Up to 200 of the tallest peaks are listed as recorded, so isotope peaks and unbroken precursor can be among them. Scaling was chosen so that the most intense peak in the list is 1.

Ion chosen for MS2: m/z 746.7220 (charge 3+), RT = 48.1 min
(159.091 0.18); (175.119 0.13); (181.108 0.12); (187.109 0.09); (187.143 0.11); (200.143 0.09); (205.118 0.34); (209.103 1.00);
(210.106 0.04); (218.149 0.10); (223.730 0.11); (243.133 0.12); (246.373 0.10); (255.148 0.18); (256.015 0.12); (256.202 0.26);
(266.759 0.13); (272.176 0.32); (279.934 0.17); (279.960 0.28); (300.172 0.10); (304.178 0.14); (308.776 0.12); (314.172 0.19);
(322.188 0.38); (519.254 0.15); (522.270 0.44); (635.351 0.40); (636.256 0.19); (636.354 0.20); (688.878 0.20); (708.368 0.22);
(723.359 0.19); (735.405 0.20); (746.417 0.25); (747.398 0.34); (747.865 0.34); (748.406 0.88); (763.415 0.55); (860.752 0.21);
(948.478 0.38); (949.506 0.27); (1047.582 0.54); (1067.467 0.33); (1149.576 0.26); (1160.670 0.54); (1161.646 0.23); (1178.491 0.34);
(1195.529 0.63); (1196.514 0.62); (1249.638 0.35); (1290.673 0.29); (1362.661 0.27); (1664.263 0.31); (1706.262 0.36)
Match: AHLAEIQINGGSVSDKVDWAK
Confidence in the match: strong
Mods: none; Molecular formula: C98H156N28O32; Calculated mass: 2237.1440 Da; Error: +0.1 ppm; Share of listed intensity explained: 31%; Neutral mass: 2237.144 Da; Residues whose order the peaks leave open: A1-H2, A4-E5, N9-V13, S14-V17, D18-W19, A20-K21
Fragment matches:
immonium W 159.091
a2+ 181.108
b2+ 209.103
b2+ iso1 210.106
y2+ 218.149
b3-H2O+ 304.178
int LAE 314.172
b3+ 322.188
y4+ 519.254
b5+ 522.270
b6+ 635.351
b6+ iso1 636.354
b7+ 763.415
y8+ 948.478
b13+ 1290.673
y13+ 1362.661

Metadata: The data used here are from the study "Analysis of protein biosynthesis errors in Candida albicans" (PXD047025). The material is from Candida albicans. Recorded for this sample: strain: T0; genotype: wild type; material: cells; medium: YPD; time: exponential phase (OD 1.0-1.5). The protein sample was treated with trypsin for digestion. The data come from Q Exactive.